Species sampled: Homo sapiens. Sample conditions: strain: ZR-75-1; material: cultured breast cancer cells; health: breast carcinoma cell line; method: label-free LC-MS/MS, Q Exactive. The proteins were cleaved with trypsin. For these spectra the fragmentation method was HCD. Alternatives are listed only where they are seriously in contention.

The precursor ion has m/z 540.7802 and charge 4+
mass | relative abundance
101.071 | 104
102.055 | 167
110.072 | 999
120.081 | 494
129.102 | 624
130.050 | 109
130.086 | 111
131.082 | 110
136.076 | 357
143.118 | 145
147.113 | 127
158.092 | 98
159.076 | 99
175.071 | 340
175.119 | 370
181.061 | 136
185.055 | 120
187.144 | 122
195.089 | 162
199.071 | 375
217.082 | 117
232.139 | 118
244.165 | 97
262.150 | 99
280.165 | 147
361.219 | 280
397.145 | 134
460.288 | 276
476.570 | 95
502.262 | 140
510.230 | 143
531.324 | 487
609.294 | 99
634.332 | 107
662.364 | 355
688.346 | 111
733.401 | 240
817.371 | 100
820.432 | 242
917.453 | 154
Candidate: DSGHLVHKDTLHSAMAVVSR, probability 0.99
Elemental formula: C91H150N30O29S
Share of listed intensity explained: 60%
Order not shown by the fragments: D1-H4, H7-H12
Fragment annotation:
Imm-H 110.07
y5 531.32
int(DT-H2O) 199.07
y1 175.12
y6 662.36
a2 175.07
y3 361.22
y4 460.29
y8 820.43
y7 733.40
int(GH) 195.09
b5 510.23
b4 397.15
b2-H2O 185.06
int(DT) 217.08
int(SA-CO) 131.08
b6 609.29
y2 262.15
int(SA) 159.08
y1-NH3 158.09
b13 3+ 476.57